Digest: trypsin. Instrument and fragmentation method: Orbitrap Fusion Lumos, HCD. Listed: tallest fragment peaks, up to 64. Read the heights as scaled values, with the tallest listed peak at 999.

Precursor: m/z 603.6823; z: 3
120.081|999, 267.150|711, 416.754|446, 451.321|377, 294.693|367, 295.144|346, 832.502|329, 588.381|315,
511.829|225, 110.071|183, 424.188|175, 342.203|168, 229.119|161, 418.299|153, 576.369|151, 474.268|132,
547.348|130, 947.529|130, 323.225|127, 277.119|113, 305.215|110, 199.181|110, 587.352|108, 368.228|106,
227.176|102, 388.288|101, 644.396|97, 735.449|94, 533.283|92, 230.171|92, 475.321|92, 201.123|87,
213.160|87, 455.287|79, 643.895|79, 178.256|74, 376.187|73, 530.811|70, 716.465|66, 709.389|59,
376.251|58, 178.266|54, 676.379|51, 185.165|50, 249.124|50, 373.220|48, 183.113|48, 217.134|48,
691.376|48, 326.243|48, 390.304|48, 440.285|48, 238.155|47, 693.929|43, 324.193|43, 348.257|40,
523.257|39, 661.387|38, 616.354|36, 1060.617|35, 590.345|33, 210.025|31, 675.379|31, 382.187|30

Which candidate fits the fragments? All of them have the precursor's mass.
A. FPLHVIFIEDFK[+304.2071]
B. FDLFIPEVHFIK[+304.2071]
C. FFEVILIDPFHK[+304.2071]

Option C, FFEVILIDPFHK[+304.2071]. Series b and y, matched ions: 1 for A, 5 for B and 16 for C.

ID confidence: 99%
Annotated peaks:
| m/z | ion |
|---|---|
| 110.071 | immonium H |
| 120.081 | immonium F |
| 185.165 | int(VI-CO) |
| 199.181 | int(IL-CO) |
| 201.123 | int(EV-CO) |
| 213.160 | int(VI) |
| 227.176 | int(IL) |
| 229.119 | int(EV) |
| 249.124 | int(FE-CO) |
| 267.150 | a2 |
| 277.119 | int(FE) |
| 294.693 | y2²⁺ |
| 295.144 | b2 |
| 305.215 | intact tag |
| 324.193 | int(EVI-H2O) |
| 326.243 | int(VIL) |
| 342.203 | int(EVI) |
| 368.228 | y3²⁺ |
| 376.187 | int(FEV) |
| 382.187 | int(PFH) |
| 416.754 | y4²⁺ |
| 424.188 | b3 |
| 451.321 | y1 |
| 455.287 | int(EVIL) |
| 474.268 | y5²⁺ |
| 523.257 | b4 |
| 530.811 | y6²⁺ |
| 587.352 | y7²⁺ |
| 588.381 | y2 |
| 643.895 | y8²⁺ |
| 644.396 | y8²⁺ M+1 |
| 735.449 | y3 |
| 832.502 | y4 |
| 947.529 | y5 |
| 1060.617 | y6 |